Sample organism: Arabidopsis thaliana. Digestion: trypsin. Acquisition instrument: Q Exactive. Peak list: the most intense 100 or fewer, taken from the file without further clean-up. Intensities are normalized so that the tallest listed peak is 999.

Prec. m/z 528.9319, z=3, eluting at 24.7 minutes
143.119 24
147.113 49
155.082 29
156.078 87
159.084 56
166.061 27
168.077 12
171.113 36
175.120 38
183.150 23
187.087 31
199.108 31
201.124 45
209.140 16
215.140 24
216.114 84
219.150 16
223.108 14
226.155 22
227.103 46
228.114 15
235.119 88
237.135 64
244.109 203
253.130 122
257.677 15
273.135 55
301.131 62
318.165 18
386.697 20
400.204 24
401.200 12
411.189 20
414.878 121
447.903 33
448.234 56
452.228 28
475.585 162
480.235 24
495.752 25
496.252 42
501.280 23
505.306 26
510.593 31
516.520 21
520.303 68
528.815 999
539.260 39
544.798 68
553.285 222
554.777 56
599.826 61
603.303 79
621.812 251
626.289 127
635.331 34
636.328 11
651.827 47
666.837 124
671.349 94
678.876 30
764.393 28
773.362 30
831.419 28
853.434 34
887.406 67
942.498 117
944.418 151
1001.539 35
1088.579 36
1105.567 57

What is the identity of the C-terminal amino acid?
It is histidine (H).

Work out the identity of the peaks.
621.812: y(10)++
553.285: y(9)++
244.109: b(2)
666.837: b(11)++
253.130: y(2)
414.878: y(10)+++
942.498: y(8)
671.349: y(11)++
235.119: y(2)-H2O
156.078: y(1)
216.114: a(2)
1105.567: y(9)
635.331: y(5)
853.434: y(7)-H2O
447.903: y(11)+++
764.393: y(12)++
480.235: b(4)
386.697: y(6)++
318.165: y(5)++

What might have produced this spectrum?
GWVHYAVHRPEPH 99%